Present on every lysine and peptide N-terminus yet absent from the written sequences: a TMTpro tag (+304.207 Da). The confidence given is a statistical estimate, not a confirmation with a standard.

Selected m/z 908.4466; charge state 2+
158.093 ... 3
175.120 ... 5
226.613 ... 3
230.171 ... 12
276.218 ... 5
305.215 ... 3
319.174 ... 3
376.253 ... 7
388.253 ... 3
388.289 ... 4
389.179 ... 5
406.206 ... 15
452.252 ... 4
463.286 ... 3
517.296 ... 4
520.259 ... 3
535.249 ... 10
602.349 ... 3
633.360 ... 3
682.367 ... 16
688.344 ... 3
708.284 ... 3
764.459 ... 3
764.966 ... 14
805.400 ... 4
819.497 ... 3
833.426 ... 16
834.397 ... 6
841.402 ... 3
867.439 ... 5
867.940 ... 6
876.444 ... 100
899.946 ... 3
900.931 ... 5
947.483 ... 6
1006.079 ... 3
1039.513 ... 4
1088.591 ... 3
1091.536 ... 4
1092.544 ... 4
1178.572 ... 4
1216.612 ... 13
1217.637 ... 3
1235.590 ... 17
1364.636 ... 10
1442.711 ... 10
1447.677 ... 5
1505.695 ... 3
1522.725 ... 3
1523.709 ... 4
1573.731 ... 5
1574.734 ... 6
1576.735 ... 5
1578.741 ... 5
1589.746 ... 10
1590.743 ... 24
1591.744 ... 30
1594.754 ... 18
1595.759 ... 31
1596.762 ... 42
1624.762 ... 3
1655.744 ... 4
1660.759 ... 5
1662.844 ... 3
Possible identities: {"M[+15.9949]EGSGSLGLEESGSR": "secure, 99%"}
Calculated monoisotopic mass: 1814.8641 Da; Explained intensity: 38%; Bond coverage: 11 of 14; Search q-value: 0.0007; Protein: Nuclear inhibitor of protein phosphatase 1 (Ppp1r8, Q8R3G1); Protein positions: 238-252; Organism: Mus musculus
What each peak is: 175.120 y1+; 319.174 y3+; 406.206 y4+; 535.249 y5+; 834.397 y8+; 947.483 y9+; 1091.536 y11+; 1178.572 y12+; 1235.590 y13+; 1364.636 y14+; 452.252 b1+; 1039.513 b8+; 158.093 y1-NH3+; 389.179 y4-NH3+; 517.296 b2-CH4SO+; 805.400 b6-CH4SO+; 1088.591 b9-CH4SO+; 1217.637 b10-CH4SO+; 876.444 precursor-CH4SO++; 305.215 tag ion; 1092.544 y11+ isotope

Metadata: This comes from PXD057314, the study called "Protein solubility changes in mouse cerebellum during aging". Material from Mus musculus was analysed. The study examines how protein solubility in mouse cerebellum changes with age, profiling soluble and insoluble (insolubilome) tissue fractions. Samples were pooled in one 18-plex TMT set, and each run is one basic pH reverse phase fraction of that pooled mix. Recorded for this sample: run type: fraction series; material: cerebellum; fraction: 30. The sample was digested using trypsin. Data were collected with HCD fragmentation on Orbitrap Exploris 480.